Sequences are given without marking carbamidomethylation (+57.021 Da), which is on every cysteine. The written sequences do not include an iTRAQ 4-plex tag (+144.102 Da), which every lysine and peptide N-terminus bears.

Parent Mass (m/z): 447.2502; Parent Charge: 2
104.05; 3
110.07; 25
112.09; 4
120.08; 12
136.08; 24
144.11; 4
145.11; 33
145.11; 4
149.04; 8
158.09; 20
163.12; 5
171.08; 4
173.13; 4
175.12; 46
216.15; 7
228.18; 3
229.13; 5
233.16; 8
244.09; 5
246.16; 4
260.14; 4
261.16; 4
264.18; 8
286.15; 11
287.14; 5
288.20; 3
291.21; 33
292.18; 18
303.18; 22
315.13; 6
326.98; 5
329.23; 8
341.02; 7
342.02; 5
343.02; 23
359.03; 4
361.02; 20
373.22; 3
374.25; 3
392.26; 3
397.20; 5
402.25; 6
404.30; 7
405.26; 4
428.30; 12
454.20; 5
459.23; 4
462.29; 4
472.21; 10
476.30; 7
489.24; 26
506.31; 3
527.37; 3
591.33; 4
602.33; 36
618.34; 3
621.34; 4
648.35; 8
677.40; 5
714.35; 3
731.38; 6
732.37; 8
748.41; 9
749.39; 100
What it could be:
  FIGEGAR	99%
Modifications: only the fixed ones
Chemical formula: C37[13C]3H64N11[15N]O11
Calculated mass: 892.4889 Da
Mass error: -3.4 ppm
Matched intensity: 40%
Bond coverage: 6 of 6
Protein: 26S proteasome regulatory subunit 8 (Psmc5, P62196)
Protein positions: 223-229
Species: Mus musculus
Order not fixed by the main ion series: none
Marked peaks: imm. R-NH3 112.09, imm. F 120.08, intact tag 145.11, y(1)-NH3+ 158.09, y(1)+ 175.12, y(2)-NH3+ 229.13, int(GEG) 244.09, y(2)+ 246.16, a(1)+ 264.18, y(3)-NH3+ 286.15, b(1)+ 292.18, y(3)+ 303.18, int(GEGA) 315.13, b(2)+ 405.26, b(3)+ 462.29, y(5)-NH3+ 472.21, y(5)+ 489.24, b(4)+ 591.33, y(6)+ 602.33, b(5)+ 648.35

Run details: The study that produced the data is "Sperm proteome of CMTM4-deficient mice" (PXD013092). Biological source: Mus musculus. The sample: material: sperm; itraq mix: Cmtm4 knockout and wild type. Protease used: trypsin. Mass spectrometer used: Q Exactive.